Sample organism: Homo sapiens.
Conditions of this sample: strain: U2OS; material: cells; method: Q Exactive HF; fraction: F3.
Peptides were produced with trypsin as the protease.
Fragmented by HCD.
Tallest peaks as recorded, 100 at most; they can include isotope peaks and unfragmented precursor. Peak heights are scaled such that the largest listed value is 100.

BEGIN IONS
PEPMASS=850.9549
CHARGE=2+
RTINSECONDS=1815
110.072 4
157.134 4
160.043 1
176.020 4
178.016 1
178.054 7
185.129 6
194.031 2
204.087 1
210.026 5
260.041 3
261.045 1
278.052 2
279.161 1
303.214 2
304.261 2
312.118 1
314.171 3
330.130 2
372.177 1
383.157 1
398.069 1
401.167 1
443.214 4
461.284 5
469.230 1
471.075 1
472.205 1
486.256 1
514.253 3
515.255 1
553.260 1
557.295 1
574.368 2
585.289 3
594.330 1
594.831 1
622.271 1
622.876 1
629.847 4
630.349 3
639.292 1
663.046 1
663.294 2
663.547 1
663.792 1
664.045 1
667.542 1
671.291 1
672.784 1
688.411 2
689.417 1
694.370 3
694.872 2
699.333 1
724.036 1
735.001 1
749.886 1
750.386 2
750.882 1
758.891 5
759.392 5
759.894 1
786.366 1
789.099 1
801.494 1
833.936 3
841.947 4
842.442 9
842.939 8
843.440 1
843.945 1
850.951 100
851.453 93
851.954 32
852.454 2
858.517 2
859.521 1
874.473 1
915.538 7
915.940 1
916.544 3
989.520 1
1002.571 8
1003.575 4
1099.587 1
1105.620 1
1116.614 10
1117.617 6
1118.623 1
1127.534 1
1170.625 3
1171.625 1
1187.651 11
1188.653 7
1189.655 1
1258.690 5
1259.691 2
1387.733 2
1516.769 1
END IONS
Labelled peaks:
y2 +RK 303.214
y4 +SA 461.284
y5 +L 574.368
y6 +N 688.411
y7 +L 801.494
y8 +G 858.517
y9 +G 915.538
y10 +S 1002.571
y11 +N 1116.614
y12 +A 1187.651
y12++ 594.330
y13 +A 1258.690
y13++ 629.847
y14 +E 1387.733
y14++ 694.370
y15 +E 1516.769
y15++ 758.891
b2 +AL 185.129
b3 +E 314.171
b4 +E 443.214
b5 +A 514.253
b6 +A 585.289
b7 +N 699.333
b8 +S 786.366
b12 1127.534
y11-NH3 1099.587
y12-NH3 1170.625
y15-H2O++ 749.886
a2 157.134
a5 486.256
a6 557.295
p-H2O++ 841.947
p-NH3++ 842.442
p++ 850.951
internal EEA-H2O 312.118
internal EEA 330.130
internal LEE 372.177
internal EEAA 401.167
b5 isotope 515.255
y12++ isotope 594.831
y13++ isotope 630.349
y6 isotope 689.417
y14++ isotope 694.872
y15++ isotope 759.392
y15++ 2nd isotope 759.894
p-NH3++ isotope 842.939
p-NH3++ 2nd isotope 843.440
p-NH3++ 3rd isotope 843.945
p++ isotope 851.453
p++ 2nd isotope 851.954
p++ 3rd isotope 852.454
y8 isotope 859.521
y9 isotope 916.544
y10 isotope 1003.575
y11 isotope 1117.617
y11 2nd isotope 1118.623
y12-NH3 isotope 1171.625
y12 isotope 1188.653
y12 2nd isotope 1189.655
y13 isotope 1259.691
Proposed sequence: ALEEAANSGGLNLSARK
ID confidence: 99%
Elemental formula: C70H121N23O26; Error: +5.8 ppm; From protein: Leucine-rich repeat and calponin homology domain-containing protein 1 (LRCH1, Q9Y2L9); Organism: Homo sapiens; Measured neutral mass: 1699.895 Da; Order not fixed by the main ion series: A1-L2, S14-A15, R16-K17